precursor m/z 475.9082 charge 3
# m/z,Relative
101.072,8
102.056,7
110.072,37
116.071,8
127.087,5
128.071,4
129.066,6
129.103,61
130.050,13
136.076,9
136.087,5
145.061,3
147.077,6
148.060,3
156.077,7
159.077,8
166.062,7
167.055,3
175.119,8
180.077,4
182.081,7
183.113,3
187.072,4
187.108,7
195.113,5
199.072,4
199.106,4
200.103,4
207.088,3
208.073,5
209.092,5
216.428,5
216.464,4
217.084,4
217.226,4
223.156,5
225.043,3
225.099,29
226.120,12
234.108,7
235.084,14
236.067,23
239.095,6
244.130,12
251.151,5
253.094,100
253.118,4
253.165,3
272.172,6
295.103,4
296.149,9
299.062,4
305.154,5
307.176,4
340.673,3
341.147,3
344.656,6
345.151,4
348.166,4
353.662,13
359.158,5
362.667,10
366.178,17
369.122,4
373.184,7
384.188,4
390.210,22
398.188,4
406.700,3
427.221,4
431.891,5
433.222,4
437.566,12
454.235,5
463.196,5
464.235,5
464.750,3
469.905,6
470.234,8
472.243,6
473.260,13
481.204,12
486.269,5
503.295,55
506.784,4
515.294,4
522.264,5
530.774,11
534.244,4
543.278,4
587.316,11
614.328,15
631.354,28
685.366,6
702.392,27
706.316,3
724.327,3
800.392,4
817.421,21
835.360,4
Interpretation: DHIDKDAQIRSQ, 99%
Modified residues: none | Formula: C58H96N20O22 | Theoretical neutral mass: 1424.7008 Da | Mass error: +1.4 ppm | Matched intensity: 66% | Backbone bonds with an ion: 11 of 11 | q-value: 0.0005 | Species: Hermetia illucens | Observed mass: 1424.703 Da
Assignments:
immonium Q 101.072
immonium H 110.072
y1-H2O 129.066
y1-NH3 130.050
y1 147.077
internal DA-CO 159.077
internal DA 187.072
internal AQ 200.103
y2-NH3 217.084
internal HI-CO 223.156
a2 225.099
y2 234.108
b2-H2O 235.084
internal DK 244.130
internal HI 251.151
b2 253.094
b5-H2O(2+) 296.149
b5(2+) 305.154
y5-H2O(2+) 307.176
b3-H2O 348.166
b6-H2O(2+) 353.662
internal DKD 359.158
b6(2+) 362.667
b3 366.178
y3-NH3 373.184
y3 390.210
b7(2+) 398.188
y11(3+) 437.566
b4-H2O 463.196
y8-NH3(2+) 464.750
prec-H2O(3+) 469.905
prec-NH3(3+) 470.234
internal IDKD 472.243
y8(2+) 473.260
b4 481.204
y4-NH3 486.269
y4 503.295
y9-NH3(2+) 522.264
y9(2+) 530.774
y10(2+) 587.316
y5-NH3 614.328
y5 631.354
y6-NH3 685.366
y6 702.392
b6-H2O 706.316
b6 724.327
y7-NH3 800.392
y7 817.421

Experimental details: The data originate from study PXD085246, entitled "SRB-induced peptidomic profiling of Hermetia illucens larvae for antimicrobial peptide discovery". In terms of species, the sample is from Hermetia illucens. Sample conditions: material: whole larvae; time: fifth-instar larvae, 24 h after challenge; treatment: untreated control; extract: 8 M urea lysate, ultrafiltration filtrate (peptides). Measurement was carried out with no protease digestion. Acquisition details: instrument Q Exactive HF-X, fragmentation HCD.